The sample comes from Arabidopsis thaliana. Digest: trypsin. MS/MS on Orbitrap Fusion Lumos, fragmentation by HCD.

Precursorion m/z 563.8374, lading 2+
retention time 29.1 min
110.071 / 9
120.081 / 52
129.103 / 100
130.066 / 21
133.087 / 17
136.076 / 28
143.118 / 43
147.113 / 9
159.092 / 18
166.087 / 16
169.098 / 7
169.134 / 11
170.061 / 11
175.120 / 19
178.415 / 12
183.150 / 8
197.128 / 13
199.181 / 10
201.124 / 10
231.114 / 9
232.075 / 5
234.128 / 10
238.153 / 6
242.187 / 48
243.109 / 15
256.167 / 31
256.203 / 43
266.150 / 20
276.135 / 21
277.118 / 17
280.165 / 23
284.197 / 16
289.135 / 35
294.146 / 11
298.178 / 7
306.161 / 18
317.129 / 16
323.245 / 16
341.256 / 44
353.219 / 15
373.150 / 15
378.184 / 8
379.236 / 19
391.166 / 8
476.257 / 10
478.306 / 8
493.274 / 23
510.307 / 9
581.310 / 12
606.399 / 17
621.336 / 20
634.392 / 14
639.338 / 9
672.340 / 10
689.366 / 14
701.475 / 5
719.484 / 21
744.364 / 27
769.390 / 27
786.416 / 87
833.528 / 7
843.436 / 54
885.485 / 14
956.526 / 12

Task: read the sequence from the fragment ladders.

The precursor m/z of 563.8374 at charge 2+ translates to a neutral mass of 1125.660 Da.

y ladder from the C-terminus, baseline water + proton = 19.018:
y1 166.087: +147.069 = F
y2 294.146: +128.059 = Q
y? 689.366: +395.220 = a gap of unknown composition
y? 786.416: +97.050 = P
y? 885.485: +99.069 = V
Interval from the last y ion to the full peptide (MH+): 241.18 = a gap consistent with K + L/I

b ladder from the N-terminus, baseline proton = 1.007:
b2 242.187: +241.180 = a gap consistent with K + L/I
b3 341.256: +99.069 = V
b? 606.399: +265.143 = a gap consistent with H + K
b? 719.484: +113.085 = L/I
b? 833.528: +114.044 = N
Delta (MH+ - H2O - last b): 275.13 = a gap consistent with F + Q, or K + M(+15.99)

Between the cleavages of b 606.399 and y 689.366, by the precursor mass: 168.09 = a gap consistent with A + P

Together the steps give [241.180 Da]VP[168.09 Da]LNQF, with each open stretch written as its mass. Read L as L or I.

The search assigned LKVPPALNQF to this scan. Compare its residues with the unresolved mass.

241.180 Da is LK, whose residues add up to 241.179.
168.09 Da is PA, whose residues add up to 168.090.
Whole peptide: calculated 1125.655 Da, measured 1125.660.

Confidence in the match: high, 95%
Annotation: 120.081 -> imm. F | 166.087 -> y1 | 242.187 -> b2 | 266.150 -> internal PPA | 276.135 -> y2-H2O | 277.118 -> y2-NH3 | 294.146 -> y2 | 323.245 -> b3-H2O | 341.256 -> b3 | 379.236 -> internal PPAL | 391.166 -> y3-NH3 | 606.399 -> b6 | 621.336 -> internal PPALNQ | 672.340 -> y6-NH3 | 689.366 -> y6 | 701.475 -> b7-H2O | 719.484 -> b7 | 769.390 -> y7-NH3 | 786.416 -> y7 | 833.528 -> b8 | 885.485 -> y8